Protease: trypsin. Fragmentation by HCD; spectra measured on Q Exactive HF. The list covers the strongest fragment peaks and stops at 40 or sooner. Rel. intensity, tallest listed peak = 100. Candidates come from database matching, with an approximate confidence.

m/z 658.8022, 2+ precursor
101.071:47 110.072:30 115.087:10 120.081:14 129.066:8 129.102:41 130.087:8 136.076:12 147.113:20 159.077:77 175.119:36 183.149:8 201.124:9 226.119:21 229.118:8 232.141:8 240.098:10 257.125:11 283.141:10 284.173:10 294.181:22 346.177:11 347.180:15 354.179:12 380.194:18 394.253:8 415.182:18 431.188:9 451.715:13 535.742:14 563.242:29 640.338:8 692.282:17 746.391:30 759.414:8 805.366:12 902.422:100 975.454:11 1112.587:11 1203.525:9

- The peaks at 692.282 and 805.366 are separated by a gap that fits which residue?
  With a residue mass of 113.084, leucine or isoleucine (L/I) matches the gap of 113.084.

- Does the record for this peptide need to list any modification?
  Yes. Modification list: carbamidomethylation on E3.

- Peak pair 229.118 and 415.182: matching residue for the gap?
  Gap 186.064: glutamate (E) with carbamidomethylation, residue mass 186.064.

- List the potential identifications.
  IDE(+57.02)PLEGSEDR
Confidence: 85%

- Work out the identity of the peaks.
  y1 at 175.119; a2 at 201.124; b2 at 229.118; b3 at 415.182; y8²⁺ at 451.715; y9-H2O²⁺ at 535.742; y5 at 563.242; y6 at 692.282; y7 at 805.366; y8 at 902.422; y10 at 1203.525